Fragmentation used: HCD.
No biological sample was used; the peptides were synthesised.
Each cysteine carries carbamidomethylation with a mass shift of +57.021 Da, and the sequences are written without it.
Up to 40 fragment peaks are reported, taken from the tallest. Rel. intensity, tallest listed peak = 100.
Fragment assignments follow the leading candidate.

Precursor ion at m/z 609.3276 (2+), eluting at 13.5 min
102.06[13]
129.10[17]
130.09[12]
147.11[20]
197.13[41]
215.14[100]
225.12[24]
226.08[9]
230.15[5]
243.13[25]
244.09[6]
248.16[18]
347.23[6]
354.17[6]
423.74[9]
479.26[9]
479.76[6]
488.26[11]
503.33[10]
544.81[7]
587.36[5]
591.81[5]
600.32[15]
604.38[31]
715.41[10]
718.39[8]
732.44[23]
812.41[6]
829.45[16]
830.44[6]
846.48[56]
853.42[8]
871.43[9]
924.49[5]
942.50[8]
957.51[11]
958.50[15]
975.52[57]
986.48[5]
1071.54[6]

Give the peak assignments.
y1 147.11; y2 248.16; y3 347.23; y4 503.33; y5 604.38; y6 732.44; y7 846.48; y7^2+ 423.74; y8 975.52; y8^2+ 488.26; y9^2+ 544.81; b2 243.13; b7 871.43; b9 1071.54; y1-H2O 129.10; y1-NH3 130.09; y2-H2O 230.15; y6-NH3 715.41; y7-NH3 829.45; y8-H2O 957.51; y8-NH3 958.50; y8-H2O^2+ 479.26; y8-NH3^2+ 479.76; b2-H2O 225.12; b7-H2O 853.42; a1 102.06; a2 215.14; parent-H2O^2+ 600.32; int(EN-H2O) 226.08; int(EN) 244.09

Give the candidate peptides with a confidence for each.
ELENQTRVTK, 0.99